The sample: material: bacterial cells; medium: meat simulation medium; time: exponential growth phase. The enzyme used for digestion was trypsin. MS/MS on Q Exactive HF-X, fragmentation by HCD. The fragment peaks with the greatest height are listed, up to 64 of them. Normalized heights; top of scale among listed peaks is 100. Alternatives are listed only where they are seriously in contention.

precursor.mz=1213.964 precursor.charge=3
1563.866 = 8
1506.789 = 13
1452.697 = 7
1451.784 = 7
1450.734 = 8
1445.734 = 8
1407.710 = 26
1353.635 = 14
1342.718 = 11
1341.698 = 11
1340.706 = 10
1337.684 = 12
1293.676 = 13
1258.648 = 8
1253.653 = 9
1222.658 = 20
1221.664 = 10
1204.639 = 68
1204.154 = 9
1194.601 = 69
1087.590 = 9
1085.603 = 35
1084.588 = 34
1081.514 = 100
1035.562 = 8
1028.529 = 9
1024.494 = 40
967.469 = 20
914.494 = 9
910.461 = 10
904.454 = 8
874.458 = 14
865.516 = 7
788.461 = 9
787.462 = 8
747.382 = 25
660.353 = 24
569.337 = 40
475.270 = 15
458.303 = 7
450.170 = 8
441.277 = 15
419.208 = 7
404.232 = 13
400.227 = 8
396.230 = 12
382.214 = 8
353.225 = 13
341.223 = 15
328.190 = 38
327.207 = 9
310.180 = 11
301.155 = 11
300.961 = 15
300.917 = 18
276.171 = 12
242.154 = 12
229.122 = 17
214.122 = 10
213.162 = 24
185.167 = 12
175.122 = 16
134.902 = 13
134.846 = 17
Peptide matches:
1. EVVLQPFNTTETLGNYDVLVNVIGGGYSGQAGATR - 99%
Modifications: none
Formula: C160H251N43O54
Calculated monoisotopic mass: 3638.8217 Da
Cleavages seen: 19 of 34
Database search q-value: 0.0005
From protein: Small ribosomal subunit protein uS9 (rpsI, A0AB35FZT5)
Protein's organism: Leuconostoc gelidum
Marked peaks:
- 175.122: y1
- 185.167: internal VL-CO
- 213.162: internal VL
- 214.122: internal VN
- 229.122: b2
- 242.154: internal LQ
- 276.171: y2
- 301.155: internal AGAT
- 310.180: b3-H2O
- 327.207: internal LVN
- 328.190: b3
- 341.223: internal VLQ
- 404.232: y4
- 441.277: b4
- 450.170: internal GNYD
- 475.270: y5
- 569.337: b5
- 660.353: y7
- 747.382: y8
- 910.461: y9
- 967.469: y10
- 1024.494: y11
- 1081.514: y12
- 1194.601: y13
- 1258.648: b11
- 1293.676: y14
- 1341.698: b12-H2O
- 1407.710: y15
- 1506.789: y16